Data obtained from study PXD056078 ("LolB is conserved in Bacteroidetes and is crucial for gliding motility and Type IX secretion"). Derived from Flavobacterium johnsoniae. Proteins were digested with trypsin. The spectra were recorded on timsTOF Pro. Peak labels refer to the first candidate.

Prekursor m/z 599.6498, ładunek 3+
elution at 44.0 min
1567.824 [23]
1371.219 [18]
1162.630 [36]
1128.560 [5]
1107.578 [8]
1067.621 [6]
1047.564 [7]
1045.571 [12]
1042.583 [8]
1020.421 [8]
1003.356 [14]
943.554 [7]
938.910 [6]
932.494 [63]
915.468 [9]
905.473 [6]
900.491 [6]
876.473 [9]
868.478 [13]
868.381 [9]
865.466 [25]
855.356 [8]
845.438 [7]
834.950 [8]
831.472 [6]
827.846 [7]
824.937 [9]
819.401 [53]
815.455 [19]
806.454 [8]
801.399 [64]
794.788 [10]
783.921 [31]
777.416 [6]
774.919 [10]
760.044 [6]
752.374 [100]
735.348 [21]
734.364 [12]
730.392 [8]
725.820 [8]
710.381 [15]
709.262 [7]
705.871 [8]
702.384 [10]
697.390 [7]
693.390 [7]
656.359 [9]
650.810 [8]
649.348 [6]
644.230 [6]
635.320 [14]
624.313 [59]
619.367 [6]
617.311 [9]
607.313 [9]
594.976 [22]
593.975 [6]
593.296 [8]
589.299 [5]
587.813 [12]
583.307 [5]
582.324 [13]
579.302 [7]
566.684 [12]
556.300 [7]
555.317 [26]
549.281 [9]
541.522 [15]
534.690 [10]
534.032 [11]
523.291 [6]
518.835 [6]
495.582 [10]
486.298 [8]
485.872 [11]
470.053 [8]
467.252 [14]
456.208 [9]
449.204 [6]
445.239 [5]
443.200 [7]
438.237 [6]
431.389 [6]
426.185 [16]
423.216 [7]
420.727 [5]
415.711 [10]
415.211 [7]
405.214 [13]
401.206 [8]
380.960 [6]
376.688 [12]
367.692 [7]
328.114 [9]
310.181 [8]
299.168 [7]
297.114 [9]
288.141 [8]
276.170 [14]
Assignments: {"310.18": "y2", "438.24": "y3", "624.31": "y4", "752.37": "y5", "376.69": "y5++", "865.47": "y6", "1162.63": "y9", "710.38": "y11++", "783.92": "y12++", "635.32": "b5", "819.40": "b7", "932.49": "b8", "1045.57": "b9", "523.29": "b9++", "735.35": "y5-NH3", "1047.56": "y8-H2O", "774.92": "y12-H2O++", "824.94": "y13-NH3++", "617.31": "b5-H2O", "801.40": "b7-H2O", "401.21": "b7-H2O++", "915.47": "b8-NH3", "593.98": "precursor-NH3+++", "276.17": "internal FK", "405.21": "internal FKE"}
Rank 1: MVFKEPSLLQWQYK (confident, 99%)
Calculated mass: 1795.9331 Da
Precursor mass error: -3.1 ppm
Matched intensity: 47%
Organism: Flavobacterium johnsoniae
Neutral mass: 1795.928 Da